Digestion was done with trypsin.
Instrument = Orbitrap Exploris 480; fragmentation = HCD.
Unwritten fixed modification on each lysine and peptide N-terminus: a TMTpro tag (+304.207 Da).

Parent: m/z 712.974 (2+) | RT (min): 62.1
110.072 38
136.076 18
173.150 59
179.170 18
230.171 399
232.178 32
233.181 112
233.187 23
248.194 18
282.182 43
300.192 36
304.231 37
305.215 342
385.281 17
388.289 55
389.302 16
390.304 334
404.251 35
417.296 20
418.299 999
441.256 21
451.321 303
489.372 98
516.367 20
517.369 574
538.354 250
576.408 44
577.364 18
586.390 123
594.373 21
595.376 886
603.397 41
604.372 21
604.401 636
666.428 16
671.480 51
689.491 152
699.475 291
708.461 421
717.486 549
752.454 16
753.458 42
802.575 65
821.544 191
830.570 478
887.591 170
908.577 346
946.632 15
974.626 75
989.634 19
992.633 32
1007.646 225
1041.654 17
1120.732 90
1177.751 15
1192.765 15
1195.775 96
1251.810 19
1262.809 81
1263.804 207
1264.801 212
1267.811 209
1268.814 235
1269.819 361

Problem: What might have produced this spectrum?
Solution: LVSLIGSK, secure, 99%

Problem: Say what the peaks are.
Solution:
418.299: b1
595.376: y3
604.401: b3
517.369: b2
717.486: b4
830.570: b5
708.461: y4
908.577: y6
305.215: tag ion
390.304: a1
451.321: y1
699.475: b4-H2O
538.354: y2
1007.646: y7
821.544: y5
887.591: b6
689.491: a4
586.390: b3-H2O
489.372: a2
974.626: b7
802.575: a5
576.408: a3
282.182: int. VSL-H2O
300.192: int. VSL
989.634: y7-H2O
577.364: y3-H2O
946.632: a7

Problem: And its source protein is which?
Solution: Proteasome subunit alpha type-1 (Psma1, Q9R1P4), residues 108 to 115.